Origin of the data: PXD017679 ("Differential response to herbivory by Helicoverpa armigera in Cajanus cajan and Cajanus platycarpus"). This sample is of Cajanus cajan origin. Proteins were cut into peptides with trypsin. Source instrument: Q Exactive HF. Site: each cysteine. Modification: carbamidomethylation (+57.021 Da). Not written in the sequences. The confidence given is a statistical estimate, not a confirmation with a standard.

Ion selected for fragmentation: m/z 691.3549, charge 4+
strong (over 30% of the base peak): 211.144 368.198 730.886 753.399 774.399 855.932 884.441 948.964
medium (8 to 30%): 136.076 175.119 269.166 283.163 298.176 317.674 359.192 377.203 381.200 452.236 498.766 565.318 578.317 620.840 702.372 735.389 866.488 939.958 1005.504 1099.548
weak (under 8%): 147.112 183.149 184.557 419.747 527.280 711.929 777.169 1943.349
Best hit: RSHALSTIEGYSGYGAEQGEKPLRR, probability 99%
Modifications: none | Calculated monoisotopic mass: 2761.3896 Da | Intensity explained: 88% | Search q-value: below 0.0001 | From protein: Aminotransferase class I/classII large domain-containing protein (KK1_000696, A0A151SIA9)
Peak assignments: y1 +R (175.12) | y11^2 (620.84) | y12^2 +Y (702.37) | y13^2 +G (730.89) | y14^2 +S (774.40) | y15^2 +Y (855.93) | y16^2 +G (884.44) | y17^2 +E (948.96) | y18^2 +I (1005.50) | y20^2 +ST (1099.55) | b3 +RSH (381.20) | b4 +A (452.24) | b5 +L (565.32) | b5^2 (283.16) | b7 +ST (753.40) | b7^2 (377.20) | b8 +I (866.49) | y7-NH3^2 (419.75) | y17-H2O^2 (939.96) | b6-H2O^2 (317.67) | b7-H2O (735.39) | b7-H2O^2 (368.20) | internal PL-CO (183.15) | internal PL (211.14) | imm(Y) (136.08)